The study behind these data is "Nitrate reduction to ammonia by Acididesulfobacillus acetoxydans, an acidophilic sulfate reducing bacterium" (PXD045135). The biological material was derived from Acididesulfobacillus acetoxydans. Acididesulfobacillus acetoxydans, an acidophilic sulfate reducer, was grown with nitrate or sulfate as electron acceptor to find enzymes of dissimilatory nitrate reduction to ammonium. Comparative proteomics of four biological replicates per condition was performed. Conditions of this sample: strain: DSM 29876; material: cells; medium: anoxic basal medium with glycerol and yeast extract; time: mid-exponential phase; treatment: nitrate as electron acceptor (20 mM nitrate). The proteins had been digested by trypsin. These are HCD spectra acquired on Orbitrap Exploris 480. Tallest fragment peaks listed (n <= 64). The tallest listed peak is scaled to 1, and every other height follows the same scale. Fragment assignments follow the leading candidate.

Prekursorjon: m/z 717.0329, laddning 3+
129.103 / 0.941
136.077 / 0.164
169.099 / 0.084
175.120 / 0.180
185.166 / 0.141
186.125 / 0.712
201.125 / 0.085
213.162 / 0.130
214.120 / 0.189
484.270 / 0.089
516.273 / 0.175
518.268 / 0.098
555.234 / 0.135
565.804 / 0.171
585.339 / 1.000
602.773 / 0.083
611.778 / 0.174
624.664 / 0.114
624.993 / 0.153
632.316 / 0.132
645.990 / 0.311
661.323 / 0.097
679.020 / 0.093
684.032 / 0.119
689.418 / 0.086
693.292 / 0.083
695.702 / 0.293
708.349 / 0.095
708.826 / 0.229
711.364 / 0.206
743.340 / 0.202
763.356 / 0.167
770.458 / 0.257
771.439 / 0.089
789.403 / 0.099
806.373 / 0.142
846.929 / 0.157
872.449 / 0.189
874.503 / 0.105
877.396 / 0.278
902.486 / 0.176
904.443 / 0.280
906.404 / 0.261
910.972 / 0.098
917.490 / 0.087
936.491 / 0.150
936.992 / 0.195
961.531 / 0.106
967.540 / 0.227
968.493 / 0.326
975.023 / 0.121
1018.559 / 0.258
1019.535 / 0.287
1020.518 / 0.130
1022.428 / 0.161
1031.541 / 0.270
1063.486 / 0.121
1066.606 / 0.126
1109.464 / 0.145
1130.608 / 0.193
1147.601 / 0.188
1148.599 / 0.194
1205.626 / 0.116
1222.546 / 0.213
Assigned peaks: 175.12 (y1 +R), 585.34 (y5), 770.46 (y7 +GK), 917.49 (y8 +M[Oxidation]), 1031.54 (y9 +N), 516.27 (y9++), 1130.61 (y10 +V), 565.80 (y10++), 846.93 (y15++), 904.44 (y16++ +D), 968.49 (y17++ +K), 679.02 (y18+++ +V), 214.12 (b2 +NV), 743.34 (b7), 906.40 (b8 +Y), 967.54 (y9-CH4SO), 484.27 (y9-CH4SO++), 1066.61 (y10-CH4SO), 872.45 (y16-CH4SO++), 936.49 (y17-CH4SO++), 186.13 (a2), 695.70 (precursor-CH4SO+++), 711.36 (precursor-NH3+++), 136.08 (Imm-Y), 936.99 (y17-CH4SO++ iso1)
Proposed sequence: NVKDGNDYIVNM[Oxidation]GKPEIAR, probability 99%
Formula: C91H149N27O31S
Calculated mass: 2148.0634 Da
Mass error: +6.3 ppm
Explained intensity: 49%
Cleavages seen: 12 of 18
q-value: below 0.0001
Protein: Flotillin, C-terminal domain protein (DEACI_0823, A0A8S0WWC2)
Species: Acididesulfobacillus acetoxydans
Precursor neutral mass: 2148.077 Da
Order not shown by the fragments: G5-D7, G13-K14, P15-A18
Likely also present: VTKEETTIVEGSGQTAEIKK (3+, m/z 716.72): 201.13 (b2), 789.40 (b7), 874.50 (y8), 902.49 (b8), 1018.56 (y10), 1147.60 (y11)